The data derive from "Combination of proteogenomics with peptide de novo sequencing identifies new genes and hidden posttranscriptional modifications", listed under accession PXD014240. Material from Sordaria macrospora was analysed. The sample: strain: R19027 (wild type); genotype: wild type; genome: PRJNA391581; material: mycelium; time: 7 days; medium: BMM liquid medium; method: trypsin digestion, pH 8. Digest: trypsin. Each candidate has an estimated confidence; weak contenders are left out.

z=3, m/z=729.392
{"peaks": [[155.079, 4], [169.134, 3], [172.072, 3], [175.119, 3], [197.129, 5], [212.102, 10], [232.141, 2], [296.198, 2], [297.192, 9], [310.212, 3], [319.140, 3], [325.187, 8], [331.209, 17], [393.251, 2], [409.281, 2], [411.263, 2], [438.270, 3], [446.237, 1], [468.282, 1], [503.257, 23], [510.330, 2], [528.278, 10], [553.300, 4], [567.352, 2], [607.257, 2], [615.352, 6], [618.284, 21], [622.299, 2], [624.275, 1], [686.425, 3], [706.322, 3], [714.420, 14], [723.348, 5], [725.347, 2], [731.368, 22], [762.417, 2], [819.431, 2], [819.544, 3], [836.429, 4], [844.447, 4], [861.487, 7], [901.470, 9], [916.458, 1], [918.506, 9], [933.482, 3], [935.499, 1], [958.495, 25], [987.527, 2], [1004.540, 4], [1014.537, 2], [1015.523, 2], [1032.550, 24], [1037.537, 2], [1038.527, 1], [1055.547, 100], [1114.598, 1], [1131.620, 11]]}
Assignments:
175.119  y_1 +R
232.141  y_2 +G
331.209  y_3 +V
446.237  y_4 +D
503.257  y_5 +G
618.284  y_6 +D
731.368  y_7 +L
844.447  y_8 +L
901.470  y_9 +G
958.495  y_10 +G
1055.547  y_11 +P
528.278  y_11^2
197.129  b_2 +VP
296.198  b_3 +V
409.281  b_4 +I
510.330  b_5 +T
567.352  b_6 +G
714.420  b_7 +F
861.487  b_8 +F
918.506  b_9 +G
1032.550  b_10 +N
1131.620  b_11 +V
1037.537  y_11-H2O
1038.527  y_11-NH3
1014.537  b_10-H2O
1015.523  b_10-NH3
1114.598  b_11-NH3
169.134  a_2
686.425  a_7
172.072  int. GN
212.102  int. PGG
310.212  int. PVI
319.140  int. FGN
325.187  int. PGGL
411.263  int. PVIT
438.270  int. PGGLL
468.282  int. PVITG
553.300  int. PGGLLD
615.352  int. PVITGF
Match: VPVITGFFGNVPGGLLDGDVGR [almost certain, 99%]
Matched intensity: 88%
Backbone bonds with an ion: 20 of 21
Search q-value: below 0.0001
Protein's organism: Sordaria macrospora
Measured neutral mass: 2185.154 Da